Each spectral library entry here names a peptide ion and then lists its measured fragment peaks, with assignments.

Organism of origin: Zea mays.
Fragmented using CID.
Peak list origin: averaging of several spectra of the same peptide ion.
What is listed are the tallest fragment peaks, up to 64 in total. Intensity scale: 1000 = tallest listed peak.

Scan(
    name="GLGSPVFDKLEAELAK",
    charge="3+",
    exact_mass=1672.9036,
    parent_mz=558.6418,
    peaks=[(215.136, 55), (228.130, 63, "b3"), (531.306, 126, "y5"), (582.308, 108, "y10²⁺"), (582.816, 124, "y10²⁺ M+1"), (587.312, 68, "internal PVFDK"), (631.842, 104, "y11²⁺"), (660.344, 139, "y6"), (675.370, 224), (680.369, 965, "y12²⁺"), (692.396, 72), (700.400, 68, "internal PVFDKL"), (723.883, 126, "y13²⁺"), (731.914, 265), (743.392, 234, "y14-H2O²⁺"), (752.395, 1000, "y14²⁺"), (773.428, 210, "y7"), (888.517, 219), (901.521, 79, "y8"), (1016.557, 110), (1017.539, 83), (1018.555, 54), (1142.596, 35), (1163.626, 137)]
)
Certainty: 0.99